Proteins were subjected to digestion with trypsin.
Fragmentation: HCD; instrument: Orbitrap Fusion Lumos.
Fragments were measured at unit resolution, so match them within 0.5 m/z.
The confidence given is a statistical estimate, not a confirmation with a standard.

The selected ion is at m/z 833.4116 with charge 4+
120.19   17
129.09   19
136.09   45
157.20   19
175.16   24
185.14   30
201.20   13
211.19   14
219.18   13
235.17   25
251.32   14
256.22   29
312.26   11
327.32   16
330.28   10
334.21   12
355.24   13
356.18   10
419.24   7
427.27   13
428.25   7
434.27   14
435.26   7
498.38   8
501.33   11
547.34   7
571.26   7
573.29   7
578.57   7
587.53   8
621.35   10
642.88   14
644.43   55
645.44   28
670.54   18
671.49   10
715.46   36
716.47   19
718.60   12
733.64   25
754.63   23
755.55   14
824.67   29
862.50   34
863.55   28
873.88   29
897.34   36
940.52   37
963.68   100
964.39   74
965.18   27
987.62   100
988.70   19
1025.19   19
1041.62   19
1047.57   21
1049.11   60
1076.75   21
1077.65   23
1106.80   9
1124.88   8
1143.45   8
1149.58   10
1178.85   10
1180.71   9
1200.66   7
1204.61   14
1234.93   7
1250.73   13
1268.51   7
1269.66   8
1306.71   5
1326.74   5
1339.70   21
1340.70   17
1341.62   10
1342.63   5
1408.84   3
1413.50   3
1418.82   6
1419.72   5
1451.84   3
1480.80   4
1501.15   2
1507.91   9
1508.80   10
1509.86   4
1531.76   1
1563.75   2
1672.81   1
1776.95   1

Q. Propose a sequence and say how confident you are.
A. VYAADPYHHTLAPAPTYGVGAMNAFAPLTDAK
Match confidence: 99%

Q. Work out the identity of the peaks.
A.
434.27	y(4)
547.34	y(5)
644.43	y(6)
715.46	y(7)
862.50	y(8)
1047.57	y(10)
1306.71	y(13)
334.21	b(3)
578.57	b(10)^2
1268.51	b(11)
1339.70	b(12)
670.54	b(12)^2
1507.91	b(14)
754.63	b(14)^2
963.68	b(18)^2
642.88	b(18)^3
1041.62	b(20)^2
129.09	y(1)-18
201.20	y(2)-17
987.62	y(20)-18^2
1250.73	b(11)-18
1418.82	b(13)-18
235.17	a(2)
1408.84	a(13)
120.19	imm. F
136.09	imm. Y
645.44	y(6) M+1
716.47	y(7) M+1
1340.70	b(12) M+1
1419.72	b(13)-18 M+1
1508.80	b(14) M+1

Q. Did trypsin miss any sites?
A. No, none.